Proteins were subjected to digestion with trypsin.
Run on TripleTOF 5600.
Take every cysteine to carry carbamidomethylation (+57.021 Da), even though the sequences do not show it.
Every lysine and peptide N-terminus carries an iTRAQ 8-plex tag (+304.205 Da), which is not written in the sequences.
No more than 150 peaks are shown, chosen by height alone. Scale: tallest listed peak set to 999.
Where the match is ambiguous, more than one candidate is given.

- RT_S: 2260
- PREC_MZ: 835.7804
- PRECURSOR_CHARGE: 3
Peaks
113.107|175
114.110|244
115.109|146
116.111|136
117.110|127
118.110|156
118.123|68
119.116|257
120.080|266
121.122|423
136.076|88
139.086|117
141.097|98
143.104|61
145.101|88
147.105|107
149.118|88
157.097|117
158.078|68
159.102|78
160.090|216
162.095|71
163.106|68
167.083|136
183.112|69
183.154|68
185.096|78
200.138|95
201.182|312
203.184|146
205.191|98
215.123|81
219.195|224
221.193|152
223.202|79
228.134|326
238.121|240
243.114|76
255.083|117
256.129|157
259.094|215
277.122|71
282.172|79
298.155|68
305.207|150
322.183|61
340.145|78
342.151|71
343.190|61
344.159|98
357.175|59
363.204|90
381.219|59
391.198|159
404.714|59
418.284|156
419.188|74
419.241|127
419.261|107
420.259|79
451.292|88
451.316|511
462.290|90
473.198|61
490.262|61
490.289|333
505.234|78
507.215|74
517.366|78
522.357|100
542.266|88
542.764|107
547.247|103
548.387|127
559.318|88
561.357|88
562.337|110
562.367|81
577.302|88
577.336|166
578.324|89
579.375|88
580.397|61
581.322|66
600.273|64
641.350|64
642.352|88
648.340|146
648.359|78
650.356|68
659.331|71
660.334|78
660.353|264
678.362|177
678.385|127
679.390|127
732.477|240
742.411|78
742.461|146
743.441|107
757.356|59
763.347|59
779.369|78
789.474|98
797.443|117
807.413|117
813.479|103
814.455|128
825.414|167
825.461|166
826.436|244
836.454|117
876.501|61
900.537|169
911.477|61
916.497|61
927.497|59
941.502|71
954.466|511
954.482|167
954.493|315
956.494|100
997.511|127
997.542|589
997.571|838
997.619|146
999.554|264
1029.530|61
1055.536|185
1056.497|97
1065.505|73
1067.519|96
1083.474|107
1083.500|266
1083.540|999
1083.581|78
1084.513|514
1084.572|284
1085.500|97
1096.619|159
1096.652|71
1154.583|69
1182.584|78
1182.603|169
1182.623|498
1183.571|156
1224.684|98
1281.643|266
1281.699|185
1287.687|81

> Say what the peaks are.
113.107 [reporter]; 114.110 [reporter]; 115.109 [reporter]; 116.111 [reporter]; 117.110 [reporter]; 118.110 [reporter]; 119.116 [reporter]; 121.122 [reporter]; 136.076 [imm Y]; 256.129 [int PSA]; 363.204 [y3-NH3++]; 419.261 [b1+]; 451.316 [y1+]; 462.290 [a2+]; 490.289 [b2+]; 547.247 [int PSAYQ]; 559.318 [b3-H2O+]; 577.336 [b3+]; 579.375 [y2+]; 660.353 [b4-H2O+]; 678.362 [b4+]; 807.413 [b5-H2O+]; 813.479 [y4+]; 954.482 [b6+]; 956.494 [y14-NH3++]; 997.571 [y6+]; 1065.505 [b7-H2O+]; 1083.540 [b7+]; 1096.619 [y7+]; 1182.603 [b8+]; 1224.684 [y8+]; 1281.643 [b9+]

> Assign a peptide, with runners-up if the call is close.
  NASTFEEVVQVPSAYQK (confident, 99%)

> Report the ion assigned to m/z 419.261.
Peak m/z 419.261 -> b1+: the first residue (N), charge 1+.

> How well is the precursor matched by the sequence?
The error is -7.1 ppm, given a calculated m/z of 835.7864.